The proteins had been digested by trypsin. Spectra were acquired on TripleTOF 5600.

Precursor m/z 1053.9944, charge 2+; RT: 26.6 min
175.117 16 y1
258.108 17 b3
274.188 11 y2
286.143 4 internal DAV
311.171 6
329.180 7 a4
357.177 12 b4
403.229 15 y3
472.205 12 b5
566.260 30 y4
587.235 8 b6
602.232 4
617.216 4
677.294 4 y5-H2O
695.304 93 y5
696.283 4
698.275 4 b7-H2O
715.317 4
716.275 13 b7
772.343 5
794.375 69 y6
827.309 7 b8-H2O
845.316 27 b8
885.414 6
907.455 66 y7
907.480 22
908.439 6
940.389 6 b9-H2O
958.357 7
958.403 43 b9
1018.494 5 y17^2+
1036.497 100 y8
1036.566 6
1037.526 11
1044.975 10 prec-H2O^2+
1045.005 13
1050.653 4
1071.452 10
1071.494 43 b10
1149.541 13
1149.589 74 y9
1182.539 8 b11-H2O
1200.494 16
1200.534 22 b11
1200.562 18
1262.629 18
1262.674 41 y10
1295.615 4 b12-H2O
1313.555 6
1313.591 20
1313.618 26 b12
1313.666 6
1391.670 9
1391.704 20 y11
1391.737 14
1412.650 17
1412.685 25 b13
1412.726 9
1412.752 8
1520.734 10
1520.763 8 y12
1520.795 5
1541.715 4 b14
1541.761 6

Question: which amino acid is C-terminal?
It is arginine (R).

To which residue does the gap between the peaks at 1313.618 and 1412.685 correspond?
A residue mass of 99.068, that of valine (V), matches the observed gap of 99.067.

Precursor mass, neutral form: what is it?
2105.974 Da, from (m/z − 1.00728) × 2.

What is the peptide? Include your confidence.
ADAVDDEELLELVEM(diox)EVR (very likely)

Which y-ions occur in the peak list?
y1, y2, y3, y4, y5, y6, y7, y8, y9, y10, y11, y12 and y17.

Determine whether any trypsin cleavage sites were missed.
None.

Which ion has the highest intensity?
m/z 1036.497 is labelled y8, which refers to the last 8 residues (ELVEMEVR), charge 1+.